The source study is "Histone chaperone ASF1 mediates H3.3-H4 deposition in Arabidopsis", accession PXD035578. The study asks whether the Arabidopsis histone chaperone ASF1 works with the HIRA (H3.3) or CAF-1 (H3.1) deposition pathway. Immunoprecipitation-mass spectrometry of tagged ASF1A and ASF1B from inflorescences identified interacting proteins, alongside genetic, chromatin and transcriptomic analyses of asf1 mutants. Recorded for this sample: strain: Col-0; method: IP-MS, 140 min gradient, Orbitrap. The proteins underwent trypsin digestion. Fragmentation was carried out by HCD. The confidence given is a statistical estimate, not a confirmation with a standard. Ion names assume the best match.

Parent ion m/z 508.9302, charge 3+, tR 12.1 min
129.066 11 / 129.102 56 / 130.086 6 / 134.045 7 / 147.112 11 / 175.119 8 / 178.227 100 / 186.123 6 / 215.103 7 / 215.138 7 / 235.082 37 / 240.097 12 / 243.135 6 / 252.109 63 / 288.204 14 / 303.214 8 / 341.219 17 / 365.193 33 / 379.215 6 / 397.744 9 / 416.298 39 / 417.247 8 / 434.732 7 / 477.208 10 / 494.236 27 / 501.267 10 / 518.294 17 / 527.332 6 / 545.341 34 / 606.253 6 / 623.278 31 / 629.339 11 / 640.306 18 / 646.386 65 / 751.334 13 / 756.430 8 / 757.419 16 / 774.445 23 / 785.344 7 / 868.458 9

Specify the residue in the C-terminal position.
Lysine, i.e. K.

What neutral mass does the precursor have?
1523.769 Da, which is the difference m/z − 1.00728 multiplied by 3.

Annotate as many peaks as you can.
* 147.11 = y_1 +K
* 303.21 = y_2 +R
* 416.30 = y_3 +I
* 545.34 = y_4 +E
* 646.39 = y_5 +T
* 774.45 = y_6 +Q
* 252.11 = b_2 +NH
* 365.19 = b_3 +L
* 494.24 = b_4 +E
* 623.28 = b_5 +E
* 751.33 = b_6 +Q
* 129.10 = y_1-H2O
* 130.09 = y_1-NH3
* 527.33 = y_4-H2O
* 756.43 = y_6-H2O
* 757.42 = y_6-NH3
* 379.22 = y_6-NH3^2
* 235.08 = b_2-NH3
* 477.21 = b_4-NH3
* 606.25 = b_5-NH3
* 215.14 = LE-CO internal
* 243.14 = LE internal

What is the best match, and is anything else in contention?
NHLEEQQTEIRK
Posterior probability: 99%

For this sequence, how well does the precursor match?
The error is -0.3 ppm, given a calculated m/z of 508.9303.

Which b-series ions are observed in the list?
b2, b3, b4, b5 and b6.